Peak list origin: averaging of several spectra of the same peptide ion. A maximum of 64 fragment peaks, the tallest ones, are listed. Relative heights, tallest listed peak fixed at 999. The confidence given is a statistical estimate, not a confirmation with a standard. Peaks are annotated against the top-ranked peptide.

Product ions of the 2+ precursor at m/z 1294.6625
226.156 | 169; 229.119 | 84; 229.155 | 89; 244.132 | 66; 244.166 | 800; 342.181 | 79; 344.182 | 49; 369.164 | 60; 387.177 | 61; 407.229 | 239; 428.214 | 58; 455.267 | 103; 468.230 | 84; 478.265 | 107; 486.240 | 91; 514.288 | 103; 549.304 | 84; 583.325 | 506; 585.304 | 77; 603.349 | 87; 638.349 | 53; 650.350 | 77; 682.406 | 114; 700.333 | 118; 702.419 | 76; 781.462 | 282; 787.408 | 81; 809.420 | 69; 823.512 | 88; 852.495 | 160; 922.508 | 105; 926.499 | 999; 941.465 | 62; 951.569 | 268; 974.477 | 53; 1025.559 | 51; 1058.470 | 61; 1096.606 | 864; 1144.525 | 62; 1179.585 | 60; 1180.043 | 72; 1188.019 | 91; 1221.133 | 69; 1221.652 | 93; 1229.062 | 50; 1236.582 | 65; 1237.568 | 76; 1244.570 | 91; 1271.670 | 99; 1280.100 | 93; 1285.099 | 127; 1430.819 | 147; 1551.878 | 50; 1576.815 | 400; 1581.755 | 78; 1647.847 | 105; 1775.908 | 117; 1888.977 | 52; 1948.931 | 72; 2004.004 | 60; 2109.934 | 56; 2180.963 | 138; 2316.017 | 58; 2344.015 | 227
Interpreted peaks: 1576.815 -> y15; 700.333 -> b7; 1775.908 -> y18; 1647.847 -> y16; 486.240 -> b5; 603.349 -> y6; 468.230 -> b5-H2O; 585.304 -> b6; 702.419 -> y7; 244.132 -> y3-NH3; 941.465 -> b10; 387.177 -> b4; 369.164 -> b4-H2O; 2004.004 -> y20; 1888.977 -> y19
Proposed peptide: PGMTVVDLGAAPGGWSQYVVTQIGGK - 0.90
Elemental formula: C116H182N30O35S
Protein: Ribosomal RNA large subunit methyltransferase E (rlmE, P0C0R7)
Protein positions: 51-76
Protein's organism: Escherichia coli
Order not fixed by the main ion series: P1-T4, G9-A10, P12-V19, T21-K26

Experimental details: The sample was sourced from Escherichia coli. Fragmentation technique: HCD.